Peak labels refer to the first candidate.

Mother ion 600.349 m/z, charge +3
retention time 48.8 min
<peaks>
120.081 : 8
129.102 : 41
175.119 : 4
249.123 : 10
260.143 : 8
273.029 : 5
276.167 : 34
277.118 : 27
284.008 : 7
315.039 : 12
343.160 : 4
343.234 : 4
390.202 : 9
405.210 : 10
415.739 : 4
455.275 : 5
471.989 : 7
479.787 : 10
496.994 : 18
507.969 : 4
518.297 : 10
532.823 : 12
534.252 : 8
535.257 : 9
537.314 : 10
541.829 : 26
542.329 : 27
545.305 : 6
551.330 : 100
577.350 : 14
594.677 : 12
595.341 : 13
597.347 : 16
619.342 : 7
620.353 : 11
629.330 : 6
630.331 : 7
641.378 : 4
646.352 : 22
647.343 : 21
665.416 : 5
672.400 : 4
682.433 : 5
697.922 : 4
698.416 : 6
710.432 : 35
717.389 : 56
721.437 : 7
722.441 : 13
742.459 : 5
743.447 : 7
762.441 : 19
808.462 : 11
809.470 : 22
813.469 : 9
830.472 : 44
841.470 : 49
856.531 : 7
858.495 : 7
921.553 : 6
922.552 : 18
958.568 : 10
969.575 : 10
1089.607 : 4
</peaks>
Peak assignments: 175.12 -> y1 | 276.17 -> y2 | 405.21 -> y3 | 518.30 -> y4 | 646.35 -> y5 | 717.39 -> y6 | 830.47 -> y7 | 415.74 -> y7(2+) | 958.57 -> y8 | 479.79 -> y8(2+) | 1089.61 -> y9 | 545.31 -> y9(2+) | 455.28 -> b4 | 597.35 -> b6 | 710.43 -> b7 | 841.47 -> b8 | 969.58 -> b9 | 541.83 -> b10(2+) | 577.35 -> b11(2+) | 641.38 -> b12(2+) | 697.92 -> b13(2+) | 762.44 -> b14(2+) | 629.33 -> y5-NH3 | 532.82 -> b10-H2O(2+) | 682.43 -> a7 | 594.68 -> prec-NH3(3+) | 260.14 -> internal MK | 542.33 -> b10(2+) isotope
Best match: IRANAALMKLAQLETR
Assignment confidence: very strong
Could also be: -
Molecular formula: C77H139N25O22S; Explained intensity: 50%; Protein: Uncharacterized protein C19orf44 (C19orf44, Q9H6X5); Protein's organism: Homo sapiens; Precursor neutral mass: 1798.025 Da; Order not fixed by the main ion series: I1-N4

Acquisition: Sample from Homo sapiens. The sample was digested using trypsin. Precursor fragmentation: HCD.